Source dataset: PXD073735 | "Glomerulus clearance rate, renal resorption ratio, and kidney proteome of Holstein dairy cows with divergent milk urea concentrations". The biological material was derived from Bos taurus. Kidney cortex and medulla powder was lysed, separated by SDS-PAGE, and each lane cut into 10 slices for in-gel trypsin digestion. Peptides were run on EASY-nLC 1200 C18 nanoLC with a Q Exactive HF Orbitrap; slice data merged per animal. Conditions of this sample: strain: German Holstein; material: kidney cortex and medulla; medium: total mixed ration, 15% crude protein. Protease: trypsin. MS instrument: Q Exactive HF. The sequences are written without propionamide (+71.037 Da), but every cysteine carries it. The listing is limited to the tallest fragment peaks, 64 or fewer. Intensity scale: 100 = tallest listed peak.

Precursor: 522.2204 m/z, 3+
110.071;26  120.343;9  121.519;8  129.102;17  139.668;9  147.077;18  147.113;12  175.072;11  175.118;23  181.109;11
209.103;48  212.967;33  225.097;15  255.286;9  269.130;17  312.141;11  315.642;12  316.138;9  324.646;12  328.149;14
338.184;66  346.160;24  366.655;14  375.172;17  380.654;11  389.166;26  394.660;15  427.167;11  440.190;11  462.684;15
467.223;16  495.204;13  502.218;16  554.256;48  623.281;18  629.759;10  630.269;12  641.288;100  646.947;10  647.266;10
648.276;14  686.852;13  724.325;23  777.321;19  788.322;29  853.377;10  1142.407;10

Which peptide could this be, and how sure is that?
AHHSSQEM[Oxidation]SSEYR
Reliability: 0.99

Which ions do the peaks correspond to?
- 641.288: y(5)
- 338.184: y(2)
- 209.103: b(2)
- 554.256: y(4)
- 788.322: y(6)
- 110.071: imm H
- 389.166: b(7)^2+
- 346.160: b(3)
- 724.325: y(6)-64
- 175.118: y(1)
- 777.321: b(7)
- 147.077: int(SS-28)
- 623.281: y(5)-18
- 502.218: b(5)-18
- 467.223: y(3)
- 394.660: y(6)^2+
- 462.684: b(8)^2+
- 225.097: int(HS)
- 328.149: b(3)-18
- 648.276: b(6)
- 315.642: b(6)-18^2+
- 324.646: b(6)^2+
- 630.269: b(6)-18
- 181.109: a(2)
- 175.072: int(SS)
- 380.654: b(7)-17^2+
- 312.141: y(5)-18^2+
- 440.190: int(HSSQ)

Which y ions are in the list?
y1, y2, y3, y4, y5 and y6.

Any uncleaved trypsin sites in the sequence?
None were missed.

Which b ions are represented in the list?
b2, b3, b6, b7 and b8.